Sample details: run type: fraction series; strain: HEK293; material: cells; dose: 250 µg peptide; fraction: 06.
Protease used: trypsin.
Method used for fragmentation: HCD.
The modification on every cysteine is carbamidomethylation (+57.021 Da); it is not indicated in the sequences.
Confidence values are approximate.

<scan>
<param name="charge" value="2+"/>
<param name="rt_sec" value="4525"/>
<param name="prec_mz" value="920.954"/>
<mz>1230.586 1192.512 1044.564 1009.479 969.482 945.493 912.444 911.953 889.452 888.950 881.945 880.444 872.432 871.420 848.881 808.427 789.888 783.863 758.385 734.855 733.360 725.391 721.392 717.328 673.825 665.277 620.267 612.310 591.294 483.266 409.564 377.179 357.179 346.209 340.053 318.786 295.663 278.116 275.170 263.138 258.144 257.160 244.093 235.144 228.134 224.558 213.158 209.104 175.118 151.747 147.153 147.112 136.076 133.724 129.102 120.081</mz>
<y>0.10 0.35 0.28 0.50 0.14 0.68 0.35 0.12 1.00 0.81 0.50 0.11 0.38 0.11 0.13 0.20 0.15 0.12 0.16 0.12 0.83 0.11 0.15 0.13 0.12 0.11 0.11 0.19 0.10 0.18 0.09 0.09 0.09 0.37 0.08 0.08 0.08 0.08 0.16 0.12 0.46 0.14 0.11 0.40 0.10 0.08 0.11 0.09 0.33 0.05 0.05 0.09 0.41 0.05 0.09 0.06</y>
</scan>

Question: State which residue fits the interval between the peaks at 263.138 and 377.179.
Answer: A gap of 114.041 fits asparagine (N), residue mass 114.043.

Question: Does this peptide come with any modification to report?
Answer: Yes, oxidation on M9.

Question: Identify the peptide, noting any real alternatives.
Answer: VYNENLVHM[Oxidation]IEHAQK - 99%

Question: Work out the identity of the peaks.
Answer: 147.11 -> y1, 275.17 -> y2, 346.21 -> y3, 483.27 -> y4, 612.31 -> y5, 725.39 -> y6, 872.43 -> y7, 1009.48 -> y8, 789.89 -> y13²⁺, 871.42 -> y14²⁺, 263.14 -> b2, 377.18 -> b3, 620.27 -> b5, 733.36 -> b6, 969.48 -> b8, 783.86 -> b13²⁺, 129.10 -> y1-H2O, 257.16 -> y2-H2O, 258.14 -> y2-NH3, 808.43 -> y7-CH4SO, 945.49 -> y8-CH4SO, 1044.56 -> y9-CH4SO, 235.14 -> a2, 888.95 -> precursor-CH4SO²⁺, 911.95 -> precursor-H2O²⁺, 912.44 -> precursor-NH3²⁺, 209.10 -> internal HA, 213.16 -> internal LV, 228.13 -> internal NL, 244.09 -> internal NE, 357.18 -> internal ENL, 136.08 -> Y immonium, 889.45 -> precursor-CH4SO²⁺ isotope

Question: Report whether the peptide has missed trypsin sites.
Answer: No.

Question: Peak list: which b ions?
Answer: b2, b3, b5, b6, b8 and b13.

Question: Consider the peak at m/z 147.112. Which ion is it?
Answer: You are looking at y1 at m/z 147.112, which corresponds to the last residue (K), charge 1+.

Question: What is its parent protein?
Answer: Pre-mRNA-splicing factor SPF27 (BCAS2, O75934), residues 137 to 151.